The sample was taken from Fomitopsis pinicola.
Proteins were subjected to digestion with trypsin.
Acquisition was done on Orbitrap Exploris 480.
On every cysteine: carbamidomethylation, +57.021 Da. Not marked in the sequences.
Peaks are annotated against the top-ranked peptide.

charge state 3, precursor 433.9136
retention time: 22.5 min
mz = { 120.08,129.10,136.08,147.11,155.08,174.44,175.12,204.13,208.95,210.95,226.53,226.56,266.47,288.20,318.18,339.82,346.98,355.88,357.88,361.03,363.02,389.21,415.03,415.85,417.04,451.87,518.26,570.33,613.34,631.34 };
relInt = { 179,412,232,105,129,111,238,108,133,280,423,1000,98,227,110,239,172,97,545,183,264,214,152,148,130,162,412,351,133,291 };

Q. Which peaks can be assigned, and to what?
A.
y1+ +K: 147.11
y2+ +G: 204.13
y3+ +N: 318.18
y4+ +A: 389.21
y5+ +E: 518.26
y6+ +L: 631.34
b6+: 570.33
y1-H2O+: 129.10
y6-H2O+: 613.34

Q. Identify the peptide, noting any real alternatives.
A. AKAEGIVLEANGK
Conf.: 0.99
Competing matches: n/a

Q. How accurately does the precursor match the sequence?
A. Using the theoretical m/z of 433.9137, one obtains an error of -0.3 ppm.

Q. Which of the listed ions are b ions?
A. b6.

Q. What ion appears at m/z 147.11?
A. m/z 147.11 is due to y1+, that is, the last residue (K), charge 1+.

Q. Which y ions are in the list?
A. y1, y2, y3, y4, y5 and y6.